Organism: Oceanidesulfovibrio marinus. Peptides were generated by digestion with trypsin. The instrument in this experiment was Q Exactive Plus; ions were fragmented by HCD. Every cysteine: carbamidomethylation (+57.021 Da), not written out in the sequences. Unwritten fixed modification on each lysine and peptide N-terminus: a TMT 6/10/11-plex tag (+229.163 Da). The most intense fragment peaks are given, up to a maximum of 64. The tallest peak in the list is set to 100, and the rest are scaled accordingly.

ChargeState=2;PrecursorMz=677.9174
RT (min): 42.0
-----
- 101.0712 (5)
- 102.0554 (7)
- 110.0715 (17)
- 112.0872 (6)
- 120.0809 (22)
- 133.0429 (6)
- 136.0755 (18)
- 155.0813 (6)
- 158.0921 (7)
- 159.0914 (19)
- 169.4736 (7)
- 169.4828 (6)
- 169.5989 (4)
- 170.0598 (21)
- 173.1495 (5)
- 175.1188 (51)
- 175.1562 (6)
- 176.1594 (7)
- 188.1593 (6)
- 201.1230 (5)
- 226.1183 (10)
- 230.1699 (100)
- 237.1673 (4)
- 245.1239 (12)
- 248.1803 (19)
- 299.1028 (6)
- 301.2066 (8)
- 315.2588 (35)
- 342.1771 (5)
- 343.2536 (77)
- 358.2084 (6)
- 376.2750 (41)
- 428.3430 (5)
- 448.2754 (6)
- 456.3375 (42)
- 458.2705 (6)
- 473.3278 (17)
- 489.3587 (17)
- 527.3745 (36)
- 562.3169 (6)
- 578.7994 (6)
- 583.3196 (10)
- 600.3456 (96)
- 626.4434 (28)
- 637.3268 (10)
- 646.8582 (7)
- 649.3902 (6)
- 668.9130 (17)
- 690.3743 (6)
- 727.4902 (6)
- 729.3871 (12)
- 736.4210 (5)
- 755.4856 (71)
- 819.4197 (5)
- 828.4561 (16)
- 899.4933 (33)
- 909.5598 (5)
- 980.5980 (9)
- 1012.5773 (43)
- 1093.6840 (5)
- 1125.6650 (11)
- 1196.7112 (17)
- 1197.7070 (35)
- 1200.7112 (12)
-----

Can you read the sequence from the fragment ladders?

Precursor neutral mass is 1353.820 Da (m/z 677.9174, charge state 2+).

y ions: C-terminus first, starting mass water plus a proton (19.018):
y1 175.1188: +156.1010 = R
y 600.3456: +425.2268 = a gap, left open
y 729.3871: +129.0415 = E
y 828.4561: +99.0690 = V
y 899.4933: +71.0372 = A
y 1012.5773: +113.0840 = L/I
Delta (MH+ - last y): 342.25 = L/I with the terminal +229.16

Reading the b ions from the N-terminus, with a proton (1.007) as the start:
b1 343.2536: +342.2463 = L/I with the terminal +229.16
b2 456.3375: +113.0839 = L/I
b3 527.3745: +71.0370 = A
b4 626.4434: +99.0689 = V
b5 755.4856: +129.0422 = E
b7 909.5598: +154.0742 = tentatively G + P, order unknown
b8 980.5980: +71.0382 = A
b9 1093.6840: +113.0860 = L/I
Final b -> MH+ less water: 243.13 = tentatively R + S, order unknown

Between the cleavages of b 1093.6840 and y 175.1188, by the precursor mass: 87.03 = S

Putting the steps together: LLAVE<154.0742>ALSR. This is not a full sequence. Any L could be I.

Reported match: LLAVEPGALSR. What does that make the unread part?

Gap 154.0742 -> PG (154.074)
The whole peptide comes to 1353.818 Da, against 1353.820 measured.

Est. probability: 99%
Explained peaks: 102.0554 imm. E; 112.0872 imm. R-NH3; 155.0813 internal PG; 158.0921 y1-NH3; 175.1188 y1; 201.1230 internal LS; 226.1183 internal PGA; 230.1699 tag ion; 245.1239 y2-NH3; 315.2588 a1; 343.2536 b1; 358.2084 y3-NH3; 428.3430 a2; 456.3375 b2; 527.3745 b3; 583.3196 y6-NH3; 600.3456 y6; 626.4434 b4; 668.9130 p-H2O++; 727.4902 a5; 729.3871 y7; 755.4856 b5; 828.4561 y8; 899.4933 y9; 909.5598 b7; 980.5980 b8; 1012.5773 y10; 1093.6840 b9